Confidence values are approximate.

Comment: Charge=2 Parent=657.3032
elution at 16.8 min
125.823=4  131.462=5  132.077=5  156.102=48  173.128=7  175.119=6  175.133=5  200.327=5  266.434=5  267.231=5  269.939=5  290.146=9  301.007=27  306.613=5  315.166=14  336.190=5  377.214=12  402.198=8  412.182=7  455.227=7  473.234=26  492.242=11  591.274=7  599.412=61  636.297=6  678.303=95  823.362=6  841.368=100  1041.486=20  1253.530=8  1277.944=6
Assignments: 175.119 = y1; 377.214 = y3; 492.242 = y4; 678.303 = y6; 841.368 = y7; 1041.486 = y8; 473.234 = b4; 636.297 = b5; 823.362 = y7-H2O; 412.182 = y7-H2O²⁺; 455.227 = b4-H2O; 315.166 = int NK[+72.0211]; 402.198 = int SNK[+72.0211]
Proposed peptide: ASNK[+72.0211]YGEDTTR
Posterior probability: 90%
Formula: C53H84N16O23 | Precursor error: +1.8 ppm | Explained intensity: 59% | Backbone bonds with an ion: 6 of 10 | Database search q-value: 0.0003 | Order not shown by the fragments: A1-N3, G6-E7

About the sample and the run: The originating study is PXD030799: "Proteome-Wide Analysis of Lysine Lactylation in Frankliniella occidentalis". The biological source of the sample is Frankliniella sp. BIOUG14947-G11. Sample conditions: material: whole insect; extract: anti-lactyllysine immunoaffinity enrichment. Proteins were proteolysed with trypsin. The measurements used Q Exactive HF as the mass spectrometer and HCD for fragmentation.